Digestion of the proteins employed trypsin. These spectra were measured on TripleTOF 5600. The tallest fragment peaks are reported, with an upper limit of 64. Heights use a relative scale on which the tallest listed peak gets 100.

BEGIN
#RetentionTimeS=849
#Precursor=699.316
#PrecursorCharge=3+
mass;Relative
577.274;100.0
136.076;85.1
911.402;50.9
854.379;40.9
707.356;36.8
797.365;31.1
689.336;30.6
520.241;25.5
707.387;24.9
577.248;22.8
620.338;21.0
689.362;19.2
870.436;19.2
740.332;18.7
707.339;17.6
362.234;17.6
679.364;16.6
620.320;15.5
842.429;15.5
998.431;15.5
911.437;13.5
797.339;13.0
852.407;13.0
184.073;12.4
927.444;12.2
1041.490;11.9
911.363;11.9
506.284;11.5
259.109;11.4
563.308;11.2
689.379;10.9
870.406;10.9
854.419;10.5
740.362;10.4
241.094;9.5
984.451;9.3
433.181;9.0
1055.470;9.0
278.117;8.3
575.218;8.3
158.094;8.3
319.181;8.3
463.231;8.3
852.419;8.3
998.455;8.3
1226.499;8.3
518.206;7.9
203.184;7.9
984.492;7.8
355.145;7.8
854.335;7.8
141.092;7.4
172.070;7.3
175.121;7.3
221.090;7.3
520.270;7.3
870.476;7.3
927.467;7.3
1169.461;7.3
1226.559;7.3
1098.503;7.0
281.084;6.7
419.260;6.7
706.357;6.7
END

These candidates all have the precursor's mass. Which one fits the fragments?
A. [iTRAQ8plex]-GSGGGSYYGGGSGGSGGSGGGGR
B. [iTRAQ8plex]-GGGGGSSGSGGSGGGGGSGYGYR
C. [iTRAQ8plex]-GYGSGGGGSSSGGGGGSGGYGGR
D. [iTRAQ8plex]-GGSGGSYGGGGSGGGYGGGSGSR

D.

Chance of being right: 0.99
Identified fragments: 136.076 imm. Y, 158.094 y1-NH3, 172.070 internal-GGG, 175.121 y1, 362.234 b1, 419.260 b2, 463.231 y5, 506.284 b3, 520.241 y6, 563.308 b4, 577.274 y7, 620.338 b5, 679.364 a6, 689.362 b6-H2O, 707.356 b6, 740.332 y8, 797.365 y9, 842.429 a7, 852.419 b7-H2O, 854.379 y10, 870.436 b7, 911.402 y11, 927.444 b8, 984.451 b9, 998.431 y12, 1041.490 b10, 1055.470 y13, 1098.503 b11, 1226.499 y16